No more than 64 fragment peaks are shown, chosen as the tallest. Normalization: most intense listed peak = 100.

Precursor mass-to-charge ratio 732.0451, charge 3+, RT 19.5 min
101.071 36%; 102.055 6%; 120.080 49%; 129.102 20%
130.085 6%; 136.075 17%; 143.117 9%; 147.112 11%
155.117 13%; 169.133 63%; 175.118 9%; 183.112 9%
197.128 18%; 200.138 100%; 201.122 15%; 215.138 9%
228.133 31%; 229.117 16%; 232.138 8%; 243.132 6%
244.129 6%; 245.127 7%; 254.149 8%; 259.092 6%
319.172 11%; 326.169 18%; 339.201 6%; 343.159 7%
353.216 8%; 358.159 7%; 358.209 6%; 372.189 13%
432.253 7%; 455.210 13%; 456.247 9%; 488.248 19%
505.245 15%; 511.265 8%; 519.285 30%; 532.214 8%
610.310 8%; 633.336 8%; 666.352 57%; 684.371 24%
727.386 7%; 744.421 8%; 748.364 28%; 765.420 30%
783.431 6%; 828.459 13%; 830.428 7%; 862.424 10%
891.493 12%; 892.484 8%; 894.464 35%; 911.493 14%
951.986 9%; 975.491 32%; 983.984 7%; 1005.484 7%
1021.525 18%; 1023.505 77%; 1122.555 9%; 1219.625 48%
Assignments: y1 (175.118), y2 (232.138), y3 (319.172), y4 (432.253), y5 (519.285), y6 (666.352), y7 (765.420), y8 (894.464), y9 (1023.505), y11 (1219.625), y11^2 (610.310), b2 (228.133), b3 (343.159), b7 (828.459), b8 (975.491), b8^2 (488.248), b8-64 (911.493), a1 (101.071), a2 (200.138), int. PV-28 (169.133), int. SI-18 (183.112), int. PV (197.128), int. SI (201.122), int. VE (229.117), int. DK (244.129), int. PF (245.127), int. EE (259.092), int. PVE (326.169), int. VEE (358.159), int. PFL (358.209), int. PVEE (455.210), int. PFLM(+15.99) (505.245), imm(E) (102.055), imm(F) (120.080)
Call: (+57.02)-AVDKPFLM(+15.99)PVEEVFSISGR (favoured)
Precursor neutral mass: 2193.113 Da

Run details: The study's record names Dictyostelium discoideum and Salmonella enterica subsp. enterica serovar Typhimurium str. 14028S. Conditions of this sample: fraction: gel slice 6. Proteolysis: trypsin. The spectra come from Q Exactive, and fragmentation was by HCD.